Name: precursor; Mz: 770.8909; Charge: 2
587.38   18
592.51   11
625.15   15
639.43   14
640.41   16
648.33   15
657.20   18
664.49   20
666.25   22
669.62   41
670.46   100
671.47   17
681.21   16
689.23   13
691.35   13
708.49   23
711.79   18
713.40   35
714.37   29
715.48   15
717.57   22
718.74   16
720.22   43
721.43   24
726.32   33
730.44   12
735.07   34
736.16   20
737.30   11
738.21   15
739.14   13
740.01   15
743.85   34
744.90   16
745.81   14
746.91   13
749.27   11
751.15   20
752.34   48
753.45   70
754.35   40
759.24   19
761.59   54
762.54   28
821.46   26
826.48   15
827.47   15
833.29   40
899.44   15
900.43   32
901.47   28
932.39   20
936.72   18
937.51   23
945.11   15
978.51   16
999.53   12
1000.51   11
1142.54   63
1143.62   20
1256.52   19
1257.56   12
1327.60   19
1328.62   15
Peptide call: NVANPIVIDQHYSA
Match confidence: 0.99
Share of listed intensity explained: 28%; Bonds covered: 7 of 13; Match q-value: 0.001; Peptide ends: one end was not made by the enzyme
Peak annotations:
587.38   18 (unknown)
592.51   11 (unknown)
625.15   15 (unknown)
639.43   14 (unknown)
640.41   16 (unknown)
648.33   15 (unknown)
657.20   18 (unknown)
664.49   20 (y12^2)
666.25   22 (unknown)
669.62   41 (unknown)
670.46   100 (unknown)
671.47   17 (unknown)
681.21   16 (unknown)
689.23   13 (unknown)
691.35   13 (b7-NH3)
708.49   23 (b7)
711.79   18 (unknown)
713.40   35 (unknown)
714.37   29 (unknown)
715.48   15 (unknown)
717.57   22 (unknown)
718.74   16 (unknown)
720.22   43 (y6)
721.43   24 (unknown)
726.32   33 (b13^2)
730.44   12 (unknown)
735.07   34 (unknown)
736.16   20 (unknown)
737.30   11 (unknown)
738.21   15 (unknown)
739.14   13 (unknown)
740.01   15 (unknown)
743.85   34 (unknown)
744.90   16 (unknown)
745.81   14 (unknown)
746.91   13 (unknown)
749.27   11 (unknown)
751.15   20 (unknown)
752.34   48 (unknown)
753.45   70 (unknown)
754.35   40 (unknown)
759.24   19 (unknown)
761.59   54 (prec-H2O^2)
762.54   28 (unknown)
821.46   26 (b8)
826.48   15 (unknown)
827.47   15 (unknown)
833.29   40 (y7)
899.44   15 (unknown)
900.43   32 (unknown)
901.47   28 (unknown)
932.39   20 (y8)
936.72   18 (unknown)
937.51   23 (unknown)
945.11   15 (unknown)
978.51   16 (unknown)
999.53   12 (unknown)
1000.51   11 (unknown)
1142.54   63 (y10)
1143.62   20 (y10 iso1)
1256.52   19 (y11)
1257.56   12 (y11 iso1)
1327.60   19 (y12)
1328.62   15 (y12 iso1)

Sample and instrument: Protease: trypsin. The fragments were produced by CID. Fragments were measured at unit resolution, so match them within 0.5 m/z.